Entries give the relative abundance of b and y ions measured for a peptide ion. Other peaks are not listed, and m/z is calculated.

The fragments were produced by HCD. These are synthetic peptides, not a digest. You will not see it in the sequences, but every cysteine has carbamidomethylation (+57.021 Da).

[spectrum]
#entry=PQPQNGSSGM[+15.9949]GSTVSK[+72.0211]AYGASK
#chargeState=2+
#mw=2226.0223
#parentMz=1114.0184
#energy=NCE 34
mz	RelativeIntensity	annotation
1227.6216	144	y12
1083.5681	161	y10
1001.4628	124	y20++
982.5204	192	y9
883.4520	503	y8
796.4199	164	y7
596.3038	519	y6
525.2667	534	y5
362.2034	673	y4
305.1819	107	y3
234.1448	472	y2
226.1186	999	b2
147.1128	156	y1

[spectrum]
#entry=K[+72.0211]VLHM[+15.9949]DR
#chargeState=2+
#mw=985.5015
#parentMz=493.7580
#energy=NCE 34
mz	RelativeIntensity	annotation
786.3927	284	y6
687.3243	888	y5
574.2402	552	y4
437.1813	218	y3
344.1658	275	y5++
300.1918	527	b2
290.1459	161	y2
287.6237	193	y4++
175.1190	999	y1

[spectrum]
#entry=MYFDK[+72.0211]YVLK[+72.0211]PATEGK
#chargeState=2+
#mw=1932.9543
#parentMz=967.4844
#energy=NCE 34
mz	RelativeIntensity	annotation
1377.7625	20	y11
1177.6464	69	y10
1014.5830	88	y9
915.5146	127	y8
802.4305	170	y7
757.3225	27	b5
602.3144	999	y6
557.2064	40	b4
505.2617	68	y5
434.2245	193	y4
333.1768	95	y3
295.1111	162	b2
204.1343	122	y2
147.1128	69	y1

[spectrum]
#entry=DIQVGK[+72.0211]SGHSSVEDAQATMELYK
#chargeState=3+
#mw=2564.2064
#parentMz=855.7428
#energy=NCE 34
mz	RelativeIntensity	annotation
1397.6617	468	y12
1128.5261	286	b21++
1055.4915	324	y19++
1054.5238	419	y9
983.4866	300	y8
857.4363	418	b8
855.4280	337	y7
784.3909	339	y6
699.3345	267	y12++
683.3433	433	y5
552.3028	325	y4
423.2602	294	y3
357.1768	999	b3
310.1761	551	y2
229.1183	820	b2
147.1128	968	y1

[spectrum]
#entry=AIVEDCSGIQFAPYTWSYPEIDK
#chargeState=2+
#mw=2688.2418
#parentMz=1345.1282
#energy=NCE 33
mz	RelativeIntensity	annotation
1616.7632	118	y13
1398.6576	324	y11
1138.5415	124	y9
1037.4939	150	y8
851.4146	328	y7
764.3825	194	y6
601.3192	999	y5
375.2238	159	y3
284.1969	106	b3
262.1397	205	y2
185.1284	180	b2
147.1128	134	y1

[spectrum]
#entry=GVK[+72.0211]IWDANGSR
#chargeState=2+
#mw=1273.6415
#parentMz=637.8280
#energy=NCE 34
mz	RelativeIntensity	annotation
1118.5588	153	y9
918.4428	711	y8
805.3588	999	y7
619.2794	245	y6
559.7831	21	y9++
504.2525	330	y5
470.2973	28	b4
433.2154	43	y4
357.2133	587	b3
319.1725	39	y3
262.1510	120	y2
175.1190	197	y1
157.0972	73	b2

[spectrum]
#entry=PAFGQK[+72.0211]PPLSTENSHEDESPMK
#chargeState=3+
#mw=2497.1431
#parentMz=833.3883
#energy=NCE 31
mz	RelativeIntensity	annotation
1797.7960	68	y16
1700.7432	19	y15
1663.8075	7	b15
1526.7485	2	b14
1490.6063	26	y13
1403.5743	48	y12
1173.4841	30	y10
1165.5339	3	y20++
1095.5834	8	b10
1091.9996	36	y19++
1063.4890	20	y18++
1059.4412	9	y9
1008.5513	45	b9
999.4597	68	y17++
972.4091	96	y8
954.4421	17	b17++
899.4016	999	y16++
850.8752	133	y15++
835.3502	65	y7
832.4073	4	b15++
802.3489	25	y14++
763.8779	6	b14++
745.8068	10	y13++
706.3076	33	y6
702.2908	22	y12++
701.3617	344	b6
591.2807	130	y5
587.2457	41	y10++
530.2242	38	y9++
504.7793	26	b9++
501.2456	142	b5
486.7082	41	y8++
462.2381	216	y4
448.2372	71	b8++
418.1787	3	y7++
399.7109	26	b7++
375.2061	248	y3
373.1870	115	b4
351.1845	46	b6++
316.1656	154	b3
278.1533	30	y2
169.0972	366	b2
147.1128	186	y1

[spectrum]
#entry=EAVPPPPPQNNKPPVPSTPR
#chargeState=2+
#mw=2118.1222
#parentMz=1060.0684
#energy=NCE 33
mz	RelativeIntensity	annotation
1722.9286	120	y16
1625.8759	203	y15
1528.8230	183	y14
1431.7703	154	y13
978.5731	35	y9
960.0285	54	y18++
910.4943	560	y17++
861.9680	554	y16++
850.4781	330	y8
813.4415	999	y15++
764.9152	493	y14++
753.4254	40	y7
716.3888	154	y13++
591.3137	43	b6
557.3042	225	y5
397.2082	35	b4
300.1554	52	b3
201.0870	79	b2
175.1190	56	y1

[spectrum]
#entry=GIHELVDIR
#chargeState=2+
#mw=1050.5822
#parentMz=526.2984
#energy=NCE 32
mz	RelativeIntensity	annotation
881.4839	147	y7
877.4778	17	b8
764.3937	52	b7
744.4250	326	y6
649.3668	53	b6
615.3824	159	y5
550.2984	122	b5
502.2984	85	y4
497.7876	29	y8++
441.2456	438	y7++
437.2143	153	b4
403.2299	29	y3
382.7005	18	b7++
325.1870	29	b6++
308.1717	273	b3
288.2030	999	y2
175.1190	406	y1
171.1128	36	b2